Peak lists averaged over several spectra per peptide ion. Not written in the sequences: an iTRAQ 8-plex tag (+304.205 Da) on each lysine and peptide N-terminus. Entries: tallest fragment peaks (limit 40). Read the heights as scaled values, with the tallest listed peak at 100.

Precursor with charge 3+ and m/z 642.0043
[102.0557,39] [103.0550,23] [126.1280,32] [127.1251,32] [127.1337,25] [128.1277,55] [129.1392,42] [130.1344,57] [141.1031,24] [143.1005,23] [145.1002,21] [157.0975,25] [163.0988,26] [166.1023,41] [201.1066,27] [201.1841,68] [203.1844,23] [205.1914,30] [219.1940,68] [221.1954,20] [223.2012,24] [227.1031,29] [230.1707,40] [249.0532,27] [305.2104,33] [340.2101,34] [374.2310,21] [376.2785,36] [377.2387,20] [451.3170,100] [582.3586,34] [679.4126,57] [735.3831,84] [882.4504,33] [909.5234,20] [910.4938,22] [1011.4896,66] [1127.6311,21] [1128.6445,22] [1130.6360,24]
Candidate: SLDDFEFSPMK
Certainty: very high, 99%
Modifications: only the fixed ones; Formula: C73[13C]14H134N18[15N]2O26S; Calculated mass: 1922.9909 Da; Intensity explained: 33%; Cleavages seen: 6 of 10; Residues whose order the peaks leave open: S1-D4, F7-S8
Assigned peaks:
[102.0557,39][immonium E] [103.0550,23][unassigned] [126.1280,32][unassigned] [127.1251,32][unassigned] [127.1337,25][unassigned] [128.1277,55][unassigned] [129.1392,42][unassigned] [130.1344,57][unassigned] [141.1031,24][unassigned] [143.1005,23][unassigned] [145.1002,21][unassigned] [157.0975,25][unassigned] [163.0988,26][unassigned] [166.1023,41][unassigned] [201.1066,27][unassigned] [201.1841,68][unassigned] [203.1844,23][unassigned] [205.1914,30][unassigned] [219.1940,68][unassigned] [221.1954,20][unassigned] [223.2012,24][unassigned] [227.1031,29][unassigned] [230.1707,40][unassigned] [249.0532,27][unassigned] [305.2104,33][whole tag] [340.2101,34][y3++] [374.2310,21][unassigned] [376.2785,36][unassigned] [377.2387,20][unassigned] [451.3170,100][y1] [582.3586,34][y2] [679.4126,57][y3] [735.3831,84][b4] [882.4504,33][b5] [909.5234,20][unassigned] [910.4938,22][unassigned] [1011.4896,66][b6] [1127.6311,21][unassigned] [1128.6445,22][unassigned] [1130.6360,24][unassigned]

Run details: The material is from Escherichia coli. Fragmentation method: HCD.